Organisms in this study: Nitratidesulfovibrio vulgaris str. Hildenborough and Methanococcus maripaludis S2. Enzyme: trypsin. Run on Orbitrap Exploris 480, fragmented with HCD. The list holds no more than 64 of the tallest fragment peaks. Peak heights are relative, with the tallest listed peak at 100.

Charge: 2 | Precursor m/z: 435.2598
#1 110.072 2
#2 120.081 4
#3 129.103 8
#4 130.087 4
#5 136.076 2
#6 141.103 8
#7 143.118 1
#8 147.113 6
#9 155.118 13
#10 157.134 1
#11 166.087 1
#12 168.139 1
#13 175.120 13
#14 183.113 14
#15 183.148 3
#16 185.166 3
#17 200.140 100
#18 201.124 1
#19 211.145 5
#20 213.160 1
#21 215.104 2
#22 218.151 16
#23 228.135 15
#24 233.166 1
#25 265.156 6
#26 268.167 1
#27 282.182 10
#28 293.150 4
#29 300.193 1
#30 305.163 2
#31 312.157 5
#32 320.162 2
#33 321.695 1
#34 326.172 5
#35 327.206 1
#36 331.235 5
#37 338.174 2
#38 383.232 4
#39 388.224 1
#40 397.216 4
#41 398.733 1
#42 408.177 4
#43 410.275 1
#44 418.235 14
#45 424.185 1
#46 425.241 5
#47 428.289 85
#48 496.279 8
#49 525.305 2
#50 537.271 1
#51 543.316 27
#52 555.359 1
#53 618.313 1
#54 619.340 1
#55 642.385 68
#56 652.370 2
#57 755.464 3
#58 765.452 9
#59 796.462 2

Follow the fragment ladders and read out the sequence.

The precursor at m/z 435.2598, charge 2+, has a neutral mass of 868.505 Da.

Here is the y series, read from the C-terminus and starting from water plus a proton (19.018):
y1 147.113: +128.095 = K
y2 218.151: +71.038 = A
y3 331.235: +113.084 = L/I
y4 428.289: +97.054 = P
y5 543.316: +115.027 = D
y6 642.385: +99.069 = V
y7 755.464: +113.079 = L/I
From the final y ion to the whole peptide (MH+): 114.05 = N

b-ion series, N-terminus onward, starting at 1.007 (a proton):
b2 228.135: +227.128 = a gap that may be A + R, or L/I + N, or Q + V (this step gives no order)
b3 327.206: +99.071 = V
b? 652.370: +325.164 = an unresolved gap
Remainder from the last b ion to MH+ minus water: 199.13 = a gap that may be A + K (this step gives no order)

The peptide NIVDPLAK is the match, with a theoretical mass of 868.502 Da. These steps cannot tell L from I.

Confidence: 0.99
Interpreted peaks:
129.103: y1-H2O+
130.087: y1-NH3+
147.113: y1+
183.148: PL-CO internal
185.166: IV-CO internal
200.140: a2+
201.124: y2-NH3+
211.145: PL internal
213.160: IV internal
215.104: VD internal
218.151: y2+
228.135: b2+
282.182: PLA internal
312.157: VDP internal
321.695: y6++
326.172: DPL internal
327.206: b3+
331.235: y3+
410.275: y4-H2O+
425.241: IVDP internal
428.289: y4+
525.305: y5-H2O+
543.316: y5+
642.385: y6+
652.370: b6+
755.464: y7+